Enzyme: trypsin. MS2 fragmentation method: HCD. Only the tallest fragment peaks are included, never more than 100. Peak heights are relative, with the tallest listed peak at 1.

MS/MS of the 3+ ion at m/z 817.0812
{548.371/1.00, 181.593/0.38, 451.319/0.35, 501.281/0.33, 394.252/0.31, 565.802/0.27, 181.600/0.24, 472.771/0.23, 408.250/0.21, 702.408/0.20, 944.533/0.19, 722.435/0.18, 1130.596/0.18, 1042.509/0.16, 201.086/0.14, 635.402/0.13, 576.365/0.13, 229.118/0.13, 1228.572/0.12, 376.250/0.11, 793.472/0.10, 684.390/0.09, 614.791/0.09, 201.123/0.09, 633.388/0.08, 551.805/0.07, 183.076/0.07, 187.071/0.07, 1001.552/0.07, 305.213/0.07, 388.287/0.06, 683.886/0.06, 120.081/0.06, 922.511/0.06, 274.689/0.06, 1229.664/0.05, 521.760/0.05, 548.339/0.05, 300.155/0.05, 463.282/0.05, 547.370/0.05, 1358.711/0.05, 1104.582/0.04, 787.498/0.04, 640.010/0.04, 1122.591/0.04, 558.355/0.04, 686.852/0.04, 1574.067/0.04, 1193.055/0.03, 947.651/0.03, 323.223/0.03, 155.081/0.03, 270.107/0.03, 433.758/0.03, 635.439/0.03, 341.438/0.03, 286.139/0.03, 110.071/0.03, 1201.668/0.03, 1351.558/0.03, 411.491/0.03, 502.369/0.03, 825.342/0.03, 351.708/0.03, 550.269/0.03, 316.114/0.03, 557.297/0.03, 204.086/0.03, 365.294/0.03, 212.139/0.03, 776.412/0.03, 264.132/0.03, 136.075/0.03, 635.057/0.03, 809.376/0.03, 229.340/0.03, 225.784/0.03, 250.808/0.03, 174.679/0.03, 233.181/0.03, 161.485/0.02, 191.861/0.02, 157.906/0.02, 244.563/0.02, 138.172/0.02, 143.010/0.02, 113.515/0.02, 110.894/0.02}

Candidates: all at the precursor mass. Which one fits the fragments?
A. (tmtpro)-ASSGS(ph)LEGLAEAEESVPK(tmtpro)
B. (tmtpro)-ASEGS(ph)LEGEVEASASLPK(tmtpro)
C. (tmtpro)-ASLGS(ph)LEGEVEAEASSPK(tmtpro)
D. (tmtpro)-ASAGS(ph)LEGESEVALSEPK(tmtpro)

(C)
Number of matched b and y ions: 5 for A, 5 for B, 14 for C and 5 for D.

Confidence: 99%
Matched peaks: int. EA-H2O 183.076; int. EG 187.071; int. EA 201.086; int. SL 201.123; int. EV 229.118; y2(2+) 274.689; int. GEV 286.139; int. LEG 300.155; tag ion 305.213; int. EGE 316.114; b1 376.250; y1 451.319; b2 463.282; y2 548.371; b3-H2O 558.355; b3 576.365; b4 633.388; y3 635.402; b5-H3PO4 702.408; y4 722.435; y5 793.472; y6 922.511; b7-H3PO4 944.533; b8-H3PO4 1001.552; b7 1042.509; y8-H2O 1104.582; y8 1122.591; b9-H3PO4 1130.596; b9 1228.572; b10-H3PO4 1229.664; b11-H3PO4 1358.711